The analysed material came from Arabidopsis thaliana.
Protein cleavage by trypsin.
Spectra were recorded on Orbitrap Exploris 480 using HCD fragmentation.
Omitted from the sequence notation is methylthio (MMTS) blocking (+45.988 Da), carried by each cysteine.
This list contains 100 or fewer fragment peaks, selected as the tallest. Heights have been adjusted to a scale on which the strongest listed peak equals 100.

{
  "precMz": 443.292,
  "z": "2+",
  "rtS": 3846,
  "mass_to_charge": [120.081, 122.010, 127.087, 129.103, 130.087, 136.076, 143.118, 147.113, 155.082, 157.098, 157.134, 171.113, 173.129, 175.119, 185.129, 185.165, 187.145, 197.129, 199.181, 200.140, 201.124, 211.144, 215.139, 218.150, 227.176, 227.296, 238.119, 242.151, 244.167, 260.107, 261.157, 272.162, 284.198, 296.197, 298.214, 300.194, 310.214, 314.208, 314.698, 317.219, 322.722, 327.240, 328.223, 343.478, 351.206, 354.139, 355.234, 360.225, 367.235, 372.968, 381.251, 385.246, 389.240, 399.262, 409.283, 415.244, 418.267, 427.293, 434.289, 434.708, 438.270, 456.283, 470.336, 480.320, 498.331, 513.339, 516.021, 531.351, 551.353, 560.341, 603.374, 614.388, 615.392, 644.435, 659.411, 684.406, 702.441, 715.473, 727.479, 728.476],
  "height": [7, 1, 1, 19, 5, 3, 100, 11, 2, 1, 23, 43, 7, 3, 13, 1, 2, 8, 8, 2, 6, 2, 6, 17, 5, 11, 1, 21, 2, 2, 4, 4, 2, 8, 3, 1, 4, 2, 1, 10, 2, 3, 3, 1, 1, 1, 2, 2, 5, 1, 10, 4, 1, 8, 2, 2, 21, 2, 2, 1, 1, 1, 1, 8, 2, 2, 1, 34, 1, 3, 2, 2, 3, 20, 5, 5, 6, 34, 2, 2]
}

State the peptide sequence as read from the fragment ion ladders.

With m/z 443.292 and charge 2+, the precursor has a neutral mass of 884.569 Da.

y fragments, read from the C-terminus, starting with one water and one proton (19.018):
y1 147.113: +128.095 = K
y2 218.150: +71.037 = A
y3 317.219: +99.069 = V
y4 418.267: +101.048 = T
y5 531.351: +113.084 = L/I
y6 644.435: +113.084 = L/I
y7 715.473: +71.038 = A
End of the y ladder to MH+: 170.10 = a mass that would fit A + V, or G + L/I

For the b series, read from the N-terminus and start from a proton (1.007):
b2 171.113: +170.106 = a mass that would fit A + V, or G + L/I
b3 242.151: +71.038 = A
b4 355.234: +113.083 = L/I

Combined: (170.106 Da)ALLTVAK. These steps give only the mass of each gap. Mass does not tell L from I, so L stands for either.

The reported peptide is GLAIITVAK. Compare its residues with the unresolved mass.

Gap 170.106 -> GL (170.106)
Peptide mass: 884.570 Da (calculated).

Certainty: 0.99
Annotation: 129.103 (y1-H2O), 130.087 (y1-NH3), 143.118 (a2), 147.113 (y1), 157.134 (LA-CO internal), 171.113 (b2), 185.129 (LA internal), 187.145 (IT-CO internal), 197.129 (IT-H2O internal), 199.181 (II-CO internal), 200.140 (y2-H2O), 201.124 (y2-NH3), 215.139 (IT internal), 218.150 (y2), 227.176 (II internal), 242.151 (b3), 272.162 (TVA internal), 298.214 (LAI internal), 300.194 (y3-NH3), 310.214 (IIT-H2O internal), 314.208 (y6-NH3 2+), 317.219 (y3), 322.722 (y6 2+), 327.240 (a4), 328.223 (IIT internal), 355.234 (b4), 385.246 (ITVA internal), 399.262 (AIIT internal), 418.267 (y4), 427.293 (IITV internal), 434.289 (p-H2O 2+), 513.339 (y5-H2O), 531.351 (y5), 551.353 (b6-H2O), 644.435 (y6), 715.473 (y7)